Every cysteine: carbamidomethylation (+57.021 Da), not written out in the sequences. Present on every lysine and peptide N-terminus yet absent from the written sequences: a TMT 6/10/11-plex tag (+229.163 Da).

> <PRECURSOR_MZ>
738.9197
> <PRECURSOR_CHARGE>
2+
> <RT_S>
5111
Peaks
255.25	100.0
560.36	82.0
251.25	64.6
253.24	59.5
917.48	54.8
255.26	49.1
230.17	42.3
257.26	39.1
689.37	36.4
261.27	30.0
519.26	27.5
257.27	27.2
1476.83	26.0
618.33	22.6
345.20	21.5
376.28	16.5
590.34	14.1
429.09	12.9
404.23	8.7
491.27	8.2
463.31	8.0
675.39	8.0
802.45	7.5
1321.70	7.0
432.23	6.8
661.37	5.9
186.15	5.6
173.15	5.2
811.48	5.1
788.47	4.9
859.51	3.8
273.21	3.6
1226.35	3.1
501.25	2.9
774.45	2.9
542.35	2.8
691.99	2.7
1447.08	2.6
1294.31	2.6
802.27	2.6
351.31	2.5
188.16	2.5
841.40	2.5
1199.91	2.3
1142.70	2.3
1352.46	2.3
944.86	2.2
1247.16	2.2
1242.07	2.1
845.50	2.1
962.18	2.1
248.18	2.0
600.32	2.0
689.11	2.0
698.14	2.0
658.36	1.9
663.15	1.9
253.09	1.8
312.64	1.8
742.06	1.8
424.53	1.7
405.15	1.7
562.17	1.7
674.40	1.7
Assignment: DSSVALDPSK (prob. 99%)
Chemical formula: C58[13C]8H111N13[15N]2O22
Source protein: PROP1-like PPR domain-containing protein (A0A3Q2E421)
Residues: 761-770
Organism: Cyprinodon variegatus
Neutral mass: 1475.825 Da
Stretches of unproven order: none
Peak assignments:
* 560.36 = y3
* 917.48 = b7
* 230.17 = whole tag
* 689.37 = b5
* 519.26 = b3
* 1476.83 = prec
* 618.33 = b4
* 345.20 = b1
* 376.28 = y1
* 590.34 = a4
* 404.23 = a2
* 491.27 = a3
* 463.31 = y2
* 675.39 = y4
* 802.45 = b6
* 432.23 = b2
* 661.37 = a5
* 788.47 = y5
* 859.51 = y6
* 501.25 = b3-H2O
* 774.45 = a6
* 542.35 = y3-H2O
* 600.32 = b4-H2O
* 658.36 = y4-NH3

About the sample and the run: The sample comes from Cyprinodon variegatus. Sample conditions: run type: fraction series; material: liver; sex: male; TMT mix: 5 ethinyl estradiol 100 ng/L pools and 5 solvent control (DMSO) pools; time: 7 days exposure. Proteolytic enzyme: trypsin. Measured on LTQ Orbitrap Elite.